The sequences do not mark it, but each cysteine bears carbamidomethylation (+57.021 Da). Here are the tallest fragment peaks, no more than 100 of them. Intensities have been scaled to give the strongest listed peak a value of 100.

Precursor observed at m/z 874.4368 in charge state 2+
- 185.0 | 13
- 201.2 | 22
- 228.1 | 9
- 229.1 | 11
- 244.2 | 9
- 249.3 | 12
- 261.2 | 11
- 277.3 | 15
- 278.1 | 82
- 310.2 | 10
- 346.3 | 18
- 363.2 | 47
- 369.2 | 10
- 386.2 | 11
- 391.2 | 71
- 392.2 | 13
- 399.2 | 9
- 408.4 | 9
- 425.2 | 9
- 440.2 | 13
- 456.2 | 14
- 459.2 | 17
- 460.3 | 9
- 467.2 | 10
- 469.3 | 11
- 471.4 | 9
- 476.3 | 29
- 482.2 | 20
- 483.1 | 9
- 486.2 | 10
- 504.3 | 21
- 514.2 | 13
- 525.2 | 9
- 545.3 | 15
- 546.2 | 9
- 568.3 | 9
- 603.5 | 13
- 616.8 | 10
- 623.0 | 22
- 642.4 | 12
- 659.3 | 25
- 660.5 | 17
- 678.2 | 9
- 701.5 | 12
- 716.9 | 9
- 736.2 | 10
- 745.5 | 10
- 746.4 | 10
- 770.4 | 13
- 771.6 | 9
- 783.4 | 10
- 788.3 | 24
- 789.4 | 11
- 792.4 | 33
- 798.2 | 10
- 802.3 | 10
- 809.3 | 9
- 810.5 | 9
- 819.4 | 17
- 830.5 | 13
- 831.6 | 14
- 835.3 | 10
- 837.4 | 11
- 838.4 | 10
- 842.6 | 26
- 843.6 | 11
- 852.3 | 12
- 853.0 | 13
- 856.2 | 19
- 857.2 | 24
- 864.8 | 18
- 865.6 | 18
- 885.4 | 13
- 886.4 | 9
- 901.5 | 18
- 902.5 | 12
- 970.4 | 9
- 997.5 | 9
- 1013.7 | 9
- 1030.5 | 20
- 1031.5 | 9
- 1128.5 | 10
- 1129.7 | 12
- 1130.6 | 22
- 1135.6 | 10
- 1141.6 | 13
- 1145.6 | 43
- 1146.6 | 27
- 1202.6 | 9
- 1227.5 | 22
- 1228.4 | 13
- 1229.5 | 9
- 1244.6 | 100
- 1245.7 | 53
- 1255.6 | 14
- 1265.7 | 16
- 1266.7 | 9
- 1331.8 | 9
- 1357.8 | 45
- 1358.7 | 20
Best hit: GGYLIVDELENHFNK
Conf.: 99%
Error: +0.8 ppm | Intensity explained: 47% | Bond coverage: 11 of 14 | Measured neutral mass: 1746.859 Da | Residues whose order the peaks leave open: G1-Y3, N14-K15
Labelled peaks: y10 1244.6, b3 278.1, b4 391.2, y10 iso1 1245.7, a4 363.2, y11 1357.8, y9 1145.6, b14-H2O^2 792.4, a5 476.3, y9 iso1 1146.6, y5 659.3, y6 788.3, y10^2 623.0, b5 504.3, y11 iso1 1358.7, y8 1030.5, y7 901.5, y4 545.3, b4 iso1 392.2, b6 603.5, y6-H2O 770.4, y7 iso1 902.5, y6 iso1 789.4, y2 261.2, y9-NH3 1128.5, y8 iso1 1031.5, y2-NH3 244.2, y3 408.4

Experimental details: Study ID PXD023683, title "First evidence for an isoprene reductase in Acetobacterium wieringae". The sample: organism: enrichment culture (Acetobacterium wieringae and Comamonas sp.); material: cells; medium: H2/bicarbonate minimal medium; treatment: isoprene; time: 10 days. Enzymatic digestion was performed using trypsin. Fragmentation was carried out by HCD, with Orbitrap Fusion Lumos as the instrument. The fragment scans are low resolution (about ±0.5 m/z).